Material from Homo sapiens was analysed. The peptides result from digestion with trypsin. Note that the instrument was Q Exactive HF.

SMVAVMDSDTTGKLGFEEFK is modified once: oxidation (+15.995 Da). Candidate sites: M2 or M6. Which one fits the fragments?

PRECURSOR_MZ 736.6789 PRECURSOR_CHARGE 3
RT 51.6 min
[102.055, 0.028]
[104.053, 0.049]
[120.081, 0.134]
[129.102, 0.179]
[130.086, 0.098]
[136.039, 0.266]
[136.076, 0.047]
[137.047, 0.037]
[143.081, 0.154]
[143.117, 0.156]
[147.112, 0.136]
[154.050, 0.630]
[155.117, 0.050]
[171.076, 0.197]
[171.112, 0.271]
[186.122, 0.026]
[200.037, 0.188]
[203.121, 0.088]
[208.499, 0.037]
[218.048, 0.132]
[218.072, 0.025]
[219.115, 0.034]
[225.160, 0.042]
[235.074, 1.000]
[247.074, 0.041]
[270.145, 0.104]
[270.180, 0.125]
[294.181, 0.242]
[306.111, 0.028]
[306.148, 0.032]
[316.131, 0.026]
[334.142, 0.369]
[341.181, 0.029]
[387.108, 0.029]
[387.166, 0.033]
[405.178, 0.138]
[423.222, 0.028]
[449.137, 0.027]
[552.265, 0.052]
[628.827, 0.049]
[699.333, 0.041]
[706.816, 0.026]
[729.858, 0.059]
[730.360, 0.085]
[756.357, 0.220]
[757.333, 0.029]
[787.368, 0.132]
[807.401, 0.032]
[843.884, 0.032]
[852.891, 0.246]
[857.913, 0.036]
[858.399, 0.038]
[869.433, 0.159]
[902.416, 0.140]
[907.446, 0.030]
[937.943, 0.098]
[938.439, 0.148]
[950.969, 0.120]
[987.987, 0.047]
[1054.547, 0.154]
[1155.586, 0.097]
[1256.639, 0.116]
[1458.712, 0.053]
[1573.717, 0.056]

The site of modification is M2; the peptide is SM(ox)VAVMDSDTTGKLGFEEFK. There is a fit between b2 at 235.074, b3 at 334.142 and y15^2 at 852.891 and M2, and none between b2 at 235.074, b3 at 334.142 and y15^2 at 852.891 and M6.

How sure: very strong, 99%
Marked peaks: 235.074 (b2), 334.142 (b3), 171.112 (VA internal), 852.891 (y15^2), 294.181 (y2), 756.357 (y6), 171.076 (b2-CH4SO), 129.102 (y1-H2O), 869.433 (y7), 143.117 (VA-CO internal), 1054.547 (y9), 938.439 (y17^2+i), 902.416 (y16^2), 405.178 (b4), 147.112 (y1), 120.081 (F immonium), 787.368 (y14^2), 270.180 (VAV internal), 1256.639 (y11), 270.145 (b3-CH4SO), 130.086 (y1-NH3), 937.943 (y17^2), 1155.586 (y10), 730.360 (y13^2+i), 729.858 (y13^2), 1573.717 (y14), 1458.712 (y13), 552.265 (y4), 104.053 (M immonium), 628.827 (y11^2), 247.074 (MD internal), 699.333 (y5), 387.166 (b4-H2O), 843.884 (y15-H2O^2), 306.148 (a3), 341.181 (b4-CH4SO), 102.055 (E immonium), 423.222 (y3), 316.131 (b3-H2O), 186.122 (GK internal)